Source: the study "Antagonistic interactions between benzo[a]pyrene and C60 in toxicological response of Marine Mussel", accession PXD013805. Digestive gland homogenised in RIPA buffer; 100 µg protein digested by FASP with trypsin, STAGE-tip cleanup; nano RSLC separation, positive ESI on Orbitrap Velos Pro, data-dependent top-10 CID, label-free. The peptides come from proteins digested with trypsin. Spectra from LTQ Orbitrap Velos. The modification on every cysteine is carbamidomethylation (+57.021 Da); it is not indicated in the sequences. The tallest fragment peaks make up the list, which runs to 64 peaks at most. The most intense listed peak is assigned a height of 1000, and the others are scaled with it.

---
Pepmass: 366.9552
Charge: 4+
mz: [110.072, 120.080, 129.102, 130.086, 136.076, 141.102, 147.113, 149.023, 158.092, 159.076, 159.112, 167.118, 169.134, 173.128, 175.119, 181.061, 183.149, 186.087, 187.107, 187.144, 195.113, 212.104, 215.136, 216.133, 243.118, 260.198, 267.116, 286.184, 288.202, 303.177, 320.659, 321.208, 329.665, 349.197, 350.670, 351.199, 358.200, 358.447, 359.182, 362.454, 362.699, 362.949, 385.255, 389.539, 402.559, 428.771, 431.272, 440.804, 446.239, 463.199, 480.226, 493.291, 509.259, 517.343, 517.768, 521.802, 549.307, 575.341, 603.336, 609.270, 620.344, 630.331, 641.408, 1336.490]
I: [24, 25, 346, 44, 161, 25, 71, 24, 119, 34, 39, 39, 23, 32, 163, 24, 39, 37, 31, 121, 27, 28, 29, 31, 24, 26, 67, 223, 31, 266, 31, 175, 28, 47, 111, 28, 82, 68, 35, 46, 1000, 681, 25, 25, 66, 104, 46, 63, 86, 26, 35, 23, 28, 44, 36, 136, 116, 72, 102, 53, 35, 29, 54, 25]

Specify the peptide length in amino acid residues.
The peptide is 13 residues long.

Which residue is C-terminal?
The residue is arginine (R).

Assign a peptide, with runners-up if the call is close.
KMYGESKPLKGAR
Confidence: 0.99

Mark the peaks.
ion	m/z
y1	175.119
y3	303.177
y4	431.272
y6	641.408
y6^2	321.208
y7^2	385.255
y8^2	428.771
y8^3	286.184
y9^2	493.291
y10^2	521.802
y11^2	603.336
y11^3	402.559
y12^3	446.239
b3^2	212.104
b4	480.226
b5	609.270
b9^2	517.768
y1-NH3	158.092
b2-NH3	243.118
b4-NH3	463.199
b9-NH3^2	509.259
precursor-H2O^4	362.454
precursor-NH3^4	362.699
int. SK	216.133
imm(Y)	136.076
precursor-NH3^4 M+1	362.949

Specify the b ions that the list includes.
b3, b4, b5 and b9.